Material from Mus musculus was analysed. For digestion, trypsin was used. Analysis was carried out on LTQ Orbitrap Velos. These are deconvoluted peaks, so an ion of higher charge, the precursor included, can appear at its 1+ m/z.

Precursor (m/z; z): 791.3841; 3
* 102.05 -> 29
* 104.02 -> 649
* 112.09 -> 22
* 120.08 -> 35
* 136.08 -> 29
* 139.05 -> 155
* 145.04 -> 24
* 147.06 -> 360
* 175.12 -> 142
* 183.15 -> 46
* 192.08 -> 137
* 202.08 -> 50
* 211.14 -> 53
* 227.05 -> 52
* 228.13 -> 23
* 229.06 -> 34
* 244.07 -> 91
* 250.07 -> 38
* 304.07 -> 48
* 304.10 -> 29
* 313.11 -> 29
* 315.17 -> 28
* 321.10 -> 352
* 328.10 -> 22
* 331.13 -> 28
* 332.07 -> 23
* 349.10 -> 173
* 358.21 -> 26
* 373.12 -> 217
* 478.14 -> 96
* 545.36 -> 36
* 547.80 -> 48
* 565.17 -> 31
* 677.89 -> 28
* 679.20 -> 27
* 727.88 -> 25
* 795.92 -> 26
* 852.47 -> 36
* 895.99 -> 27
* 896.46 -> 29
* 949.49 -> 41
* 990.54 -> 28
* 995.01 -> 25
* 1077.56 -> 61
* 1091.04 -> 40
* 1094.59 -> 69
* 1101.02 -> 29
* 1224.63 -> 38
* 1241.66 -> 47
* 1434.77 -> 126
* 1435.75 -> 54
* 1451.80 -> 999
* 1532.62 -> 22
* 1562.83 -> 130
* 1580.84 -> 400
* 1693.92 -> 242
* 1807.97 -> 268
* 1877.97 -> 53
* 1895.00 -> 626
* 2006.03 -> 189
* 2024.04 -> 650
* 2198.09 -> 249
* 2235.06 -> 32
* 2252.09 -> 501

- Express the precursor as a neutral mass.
  Evaluating 3 × (m/z − 1.00728) gives 2371.130 Da.

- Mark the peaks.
  * 102.05 = immonium E
* 112.09 = immonium R-NH3
* 120.08 = immonium F
* 136.08 = immonium Y
* 147.06 = a1
* 175.12 = y1
* 183.15 = internal PL-CO
* 202.08 = internal SN
* 211.14 = internal PL
* 304.10 = internal C(+71.04)E
* 315.17 = internal SNL
* 321.10 = a2
* 349.10 = b2
* 358.21 = internal PLF
* 478.14 = b3
* 545.36 = y4
* 547.80 = y9²⁺
* 565.17 = b4
* 990.54 = y8-NH3
* 1077.56 = y9-NH3
* 1094.59 = y9
* 1224.63 = y10-NH3
* 1241.66 = y10
* 1434.77 = y12-NH3
* 1451.80 = y12
* 1562.83 = y13-H2O
* 1580.84 = y13
* 1693.92 = y14
* 1807.97 = y15
* 1877.97 = y16-NH3
* 1895.00 = y16
* 2006.03 = y17-H2O
* 2024.04 = y17
* 2198.09 = y18

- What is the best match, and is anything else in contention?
  C(+71.04)C(+71.04)ESNLEPLFSGYIETLRR
Confidence in the match: very high
Lower-ranked matches: none

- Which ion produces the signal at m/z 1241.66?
  m/z 1241.66 is due to y10, that is, the last 10 residues (FSGYIETLRR), charge 1+.

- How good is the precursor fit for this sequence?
  The computed m/z is 791.3840; the error is therefore +0.2 ppm.

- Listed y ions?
  y1, y4, y9, y10, y12, y13, y14, y15, y16, y17 and y18.

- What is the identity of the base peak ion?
  The ion y12 accounts for m/z 1451.80: the last 12 residues (PLFSGYIETLRR), charge 1+.